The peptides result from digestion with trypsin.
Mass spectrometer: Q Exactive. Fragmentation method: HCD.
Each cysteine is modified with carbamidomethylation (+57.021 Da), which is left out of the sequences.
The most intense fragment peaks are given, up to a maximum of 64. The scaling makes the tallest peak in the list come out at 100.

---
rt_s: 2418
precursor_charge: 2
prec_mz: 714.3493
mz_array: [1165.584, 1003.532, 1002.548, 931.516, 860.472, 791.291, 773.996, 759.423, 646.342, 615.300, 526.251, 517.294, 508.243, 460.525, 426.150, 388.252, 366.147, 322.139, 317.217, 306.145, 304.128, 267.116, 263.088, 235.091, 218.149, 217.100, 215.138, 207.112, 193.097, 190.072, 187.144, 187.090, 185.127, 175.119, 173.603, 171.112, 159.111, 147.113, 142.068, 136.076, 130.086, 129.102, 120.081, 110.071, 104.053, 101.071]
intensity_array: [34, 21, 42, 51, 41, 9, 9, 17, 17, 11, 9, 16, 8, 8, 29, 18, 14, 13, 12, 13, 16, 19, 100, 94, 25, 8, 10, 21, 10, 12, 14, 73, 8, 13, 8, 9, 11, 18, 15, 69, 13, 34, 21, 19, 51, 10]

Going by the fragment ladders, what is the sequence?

Neutral precursor mass: 1426.684 Da, from m/z 714.3493 at charge 2+.

y series, reading in from the C-terminus, initial value water plus a proton (19.018):
y1 147.113: +128.095 = K
y2 218.149: +71.036 = A
y3 317.217: +99.068 = V
y4 388.252: +71.035 = A
y5 517.294: +129.042 = E
y6 646.342: +129.048 = E
y7 759.423: +113.081 = L/I
y8 860.472: +101.049 = T
y9 931.516: +71.044 = A
y10 1002.548: +71.032 = A
Interval from the last y ion to the full peptide (MH+): 425.14 = an open gap

b ions read from the N-terminal end; the starting point is a proton (1.007):
b2 263.088: +262.081 = possibly D + F, or D + M(+15.99), or M + M
b3 426.150: +163.062 = Y

Together the steps give <gap 262.081>YAATLEEAVAK, with each open stretch written as its mass. L is written for L/I.

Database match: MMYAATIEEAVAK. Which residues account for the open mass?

- MM: calculated 262.081, observed 262.081
Total: 1426.684 Da calculated, 1426.684 Da from the precursor.

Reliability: 99%
Annotation: 104.05 imm(M), 129.10 y1-H2O, 130.09 y1-NH3, 136.08 imm(Y), 147.11 y1, 171.11 int. AV, 187.14 int. TI-CO, 215.14 int. TI, 218.15 y2, 235.09 a2, 263.09 b2, 306.15 int. YAA, 317.22 y3, 366.15 int. MYA, 388.25 y4, 426.15 b3, 517.29 y5, 646.34 y6, 759.42 y7, 860.47 y8, 931.52 y9, 1002.55 y10